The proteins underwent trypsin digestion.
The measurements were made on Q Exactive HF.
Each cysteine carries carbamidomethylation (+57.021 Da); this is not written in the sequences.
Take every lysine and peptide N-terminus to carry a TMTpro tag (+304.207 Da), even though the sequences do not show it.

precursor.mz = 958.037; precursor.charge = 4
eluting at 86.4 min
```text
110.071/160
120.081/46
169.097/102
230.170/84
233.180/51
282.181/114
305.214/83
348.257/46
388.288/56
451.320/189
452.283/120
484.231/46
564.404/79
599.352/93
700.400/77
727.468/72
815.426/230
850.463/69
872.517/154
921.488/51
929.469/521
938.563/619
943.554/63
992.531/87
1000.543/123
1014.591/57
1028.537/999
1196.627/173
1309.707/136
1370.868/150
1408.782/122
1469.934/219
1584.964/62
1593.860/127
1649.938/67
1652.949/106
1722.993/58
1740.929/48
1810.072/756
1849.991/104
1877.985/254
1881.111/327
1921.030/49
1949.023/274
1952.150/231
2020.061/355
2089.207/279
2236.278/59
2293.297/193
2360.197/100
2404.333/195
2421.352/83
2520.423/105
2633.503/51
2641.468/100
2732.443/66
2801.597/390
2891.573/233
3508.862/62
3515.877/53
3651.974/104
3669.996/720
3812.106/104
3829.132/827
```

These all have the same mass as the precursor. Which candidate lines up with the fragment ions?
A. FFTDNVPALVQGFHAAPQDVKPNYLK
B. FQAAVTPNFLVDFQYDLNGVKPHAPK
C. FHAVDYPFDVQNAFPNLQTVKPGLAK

Chosen: A (FFTDNVPALVQGFHAAPQDVKPNYLK). Matches among the b and y ions: 33 for A, 2 for B and 2 for C.

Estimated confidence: 0.99
Ions assigned: y1 = 451.320, y2 = 564.404, y3 = 727.468, y5 = 938.563, y6 = 1370.868, y7 = 1469.934, y8 = 1584.964, y10 = 1810.072, y11 = 1881.111, y12 = 1952.150, y13 = 2089.207, y14 = 2236.278, y15 = 2293.297, y16 = 2421.352, y17 = 2520.423, y18 = 2633.503, y20 = 2801.597, b1 = 452.283, b2 = 599.352, b3 = 700.400, b4 = 815.426, b5 = 929.469, b6 = 1028.537, b8 = 1196.627, b9 = 1309.707, b10 = 1408.782, b12 = 1593.860, b13 = 1740.929, b14 = 1877.985, b15 = 1949.023, b16 = 2020.061, b19 = 2360.197, b21 = 2891.573, y16-NH3 = 2404.333, a6 = 1000.543, a14 = 1849.991, a15 = 1921.030, precursor = 3829.132, int PA = 169.097, int PAL = 282.181, int PQDVK = 872.517, imm H = 110.071, imm F = 120.081, intact tag = 305.214